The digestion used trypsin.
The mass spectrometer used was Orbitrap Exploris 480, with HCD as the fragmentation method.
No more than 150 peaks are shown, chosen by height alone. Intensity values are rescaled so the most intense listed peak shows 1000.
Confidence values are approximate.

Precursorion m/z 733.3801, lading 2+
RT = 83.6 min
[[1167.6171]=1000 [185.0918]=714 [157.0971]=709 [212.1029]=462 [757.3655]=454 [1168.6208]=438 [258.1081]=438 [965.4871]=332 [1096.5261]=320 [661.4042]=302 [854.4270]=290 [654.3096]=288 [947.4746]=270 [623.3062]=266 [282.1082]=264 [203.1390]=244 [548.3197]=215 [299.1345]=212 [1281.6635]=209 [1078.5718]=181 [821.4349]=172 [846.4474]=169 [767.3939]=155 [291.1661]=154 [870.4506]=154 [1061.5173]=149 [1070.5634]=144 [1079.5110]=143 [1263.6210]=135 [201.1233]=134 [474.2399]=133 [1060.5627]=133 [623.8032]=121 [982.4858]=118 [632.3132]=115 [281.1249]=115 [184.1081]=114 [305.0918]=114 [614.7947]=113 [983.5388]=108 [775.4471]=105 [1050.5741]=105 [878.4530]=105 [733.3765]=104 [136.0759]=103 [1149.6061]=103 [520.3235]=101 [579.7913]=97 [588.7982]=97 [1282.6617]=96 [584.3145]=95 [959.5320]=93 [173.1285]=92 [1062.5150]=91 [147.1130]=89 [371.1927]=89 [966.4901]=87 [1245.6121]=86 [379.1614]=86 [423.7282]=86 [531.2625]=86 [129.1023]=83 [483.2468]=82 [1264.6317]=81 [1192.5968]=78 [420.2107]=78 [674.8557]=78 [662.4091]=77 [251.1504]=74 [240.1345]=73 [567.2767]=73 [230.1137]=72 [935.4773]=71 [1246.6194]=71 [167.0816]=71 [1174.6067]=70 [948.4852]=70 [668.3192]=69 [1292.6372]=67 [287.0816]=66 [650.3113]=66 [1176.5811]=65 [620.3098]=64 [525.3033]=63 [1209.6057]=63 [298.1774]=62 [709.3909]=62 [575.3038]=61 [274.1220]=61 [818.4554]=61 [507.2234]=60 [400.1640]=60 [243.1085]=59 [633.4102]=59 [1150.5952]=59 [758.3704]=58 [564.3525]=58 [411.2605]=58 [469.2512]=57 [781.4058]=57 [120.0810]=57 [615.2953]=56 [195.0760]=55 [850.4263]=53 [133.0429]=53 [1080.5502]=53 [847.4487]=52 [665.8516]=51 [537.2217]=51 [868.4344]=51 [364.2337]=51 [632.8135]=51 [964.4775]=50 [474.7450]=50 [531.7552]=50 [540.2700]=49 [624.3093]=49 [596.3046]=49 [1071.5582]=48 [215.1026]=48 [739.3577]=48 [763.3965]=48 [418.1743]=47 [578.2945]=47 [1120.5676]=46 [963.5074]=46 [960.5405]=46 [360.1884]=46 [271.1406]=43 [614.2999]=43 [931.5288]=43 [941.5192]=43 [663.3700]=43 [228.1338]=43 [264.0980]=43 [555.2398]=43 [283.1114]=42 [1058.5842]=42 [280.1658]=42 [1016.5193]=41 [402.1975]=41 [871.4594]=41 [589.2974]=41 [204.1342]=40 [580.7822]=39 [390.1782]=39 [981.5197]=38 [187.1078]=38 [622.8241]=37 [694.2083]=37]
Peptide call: SPNPSLLHLC[Carbamidomethyl]GSLA (firm, 99%)
Modifications: carbamidomethylation on C10; Formula: C63H104N18O20S; Calculated mass: 1464.7395 Da; Intensity explained: 57%; Backbone bonds with an ion: 10 of 13; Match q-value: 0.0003; Observed mass: 1464.746 Da; Residues whose order the peaks leave open: S1-P2, C10-G11, L13-A14
Interpreted peaks:
* 1167.6171 = y_11
* 185.0918 = b_2
* 157.0971 = a_2
* 212.1029 = PN internal
* 757.3655 = y_7
* 1168.6208 = y_11+i
* 661.4042 = PSLLHL internal
* 623.3062 = b_12-H2O(2+)
* 282.1082 = b_3-NH3
* 203.1390 = y_2
* 548.3197 = PSLLH internal
* 299.1345 = b_3
* 1281.6635 = y_12
* 846.4474 = b_8
* 870.4506 = y_8
* 1070.5634 = y_10
* 1263.6210 = b_12
* 201.1233 = SL internal
* 623.8032 = b_12-H2O(2+)+i
* 632.3132 = b_12(2+)
* 281.1249 = b_3-H2O
* 184.1081 = PN-CO internal
* 305.0918 = C[Carbamidomethyl]GS internal
* 983.5388 = y_9
* 733.3765 = precursor(2+)
* 1149.6061 = y_11-H2O
* 579.7913 = b_11-H2O(2+)
* 588.7982 = b_11(2+)
* 1282.6617 = y_12+i
* 584.3145 = y_11(2+)
* 959.5320 = b_9
* 173.1285 = SL-CO internal
* 1245.6121 = b_12-H2O
* 379.1614 = b_4-NH3
* 423.7282 = b_8(2+)
* 1264.6317 = b_12+i
* 662.4091 = PSLLHL internal+i
* 251.1504 = LH internal
* 1246.6194 = b_12-H2O+i
* 167.0816 = b_2-H2O
* 287.0816 = C[Carbamidomethyl]GS-H2O internal
* 1176.5811 = b_11
* 620.3098 = y_6
* 298.1774 = PSL internal
* 709.3909 = b_7
* 575.3038 = y_11-H2O(2+)
* 274.1220 = LC[Carbamidomethyl] internal
* 818.4554 = a_8
* 507.2234 = y_5
* 758.3704 = y_7+i
* 411.2605 = PSLL internal
* 133.0429 = imm(C(cam))
* 847.4487 = b_8+i
* 364.2337 = LLH internal
* 632.8135 = b_12(2+)+i
* 624.3093 = b_12-H2O(2+)+2i
* 596.3046 = b_6
* 1071.5582 = y_10+i
* 739.3577 = y_7-H2O
* 418.1743 = LC[Carbamidomethyl]GS internal
* 578.2945 = b_6-H2O
* 960.5405 = b_9+i
* 271.1406 = a_3
* 941.5192 = b_9-H2O
* 283.1114 = b_3-NH3+i
* 280.1658 = PSL-H2O internal
* 871.4594 = y_8+i
* 589.2974 = b_11(2+)+i